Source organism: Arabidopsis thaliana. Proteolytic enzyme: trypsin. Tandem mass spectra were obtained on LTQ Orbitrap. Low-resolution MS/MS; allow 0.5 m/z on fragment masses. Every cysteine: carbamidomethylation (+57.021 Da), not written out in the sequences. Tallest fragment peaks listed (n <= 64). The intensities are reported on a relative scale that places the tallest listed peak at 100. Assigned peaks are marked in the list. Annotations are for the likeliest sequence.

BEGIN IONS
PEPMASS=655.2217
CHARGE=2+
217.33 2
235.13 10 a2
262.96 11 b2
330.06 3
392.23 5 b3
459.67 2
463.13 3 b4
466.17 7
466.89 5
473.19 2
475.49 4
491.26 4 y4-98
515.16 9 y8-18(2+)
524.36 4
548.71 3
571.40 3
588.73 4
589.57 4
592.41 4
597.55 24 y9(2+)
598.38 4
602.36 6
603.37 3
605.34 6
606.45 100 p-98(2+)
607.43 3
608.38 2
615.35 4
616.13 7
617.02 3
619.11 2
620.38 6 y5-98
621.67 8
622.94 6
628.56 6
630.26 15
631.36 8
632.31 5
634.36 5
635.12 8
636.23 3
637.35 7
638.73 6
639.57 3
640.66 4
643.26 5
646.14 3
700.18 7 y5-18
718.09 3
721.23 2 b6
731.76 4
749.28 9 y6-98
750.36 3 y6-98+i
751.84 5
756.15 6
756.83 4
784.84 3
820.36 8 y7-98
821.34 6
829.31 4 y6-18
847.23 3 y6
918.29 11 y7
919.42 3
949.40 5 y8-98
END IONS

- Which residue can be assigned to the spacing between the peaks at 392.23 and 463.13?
  The residue mass of alanine (A) is 71.04, which matches the gap of 70.90.

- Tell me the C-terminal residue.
  Histidine (H)

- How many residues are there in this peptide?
  The peptide has 10 residues.

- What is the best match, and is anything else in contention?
  DFEAEEES[+79.9663]HH
Confidence: 0.99

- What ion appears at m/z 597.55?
  m/z 597.55 is labelled y9(2+), which refers to the last 9 residues (FEAEEESHH), charge 2+.

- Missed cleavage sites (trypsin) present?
  Zero missed sites.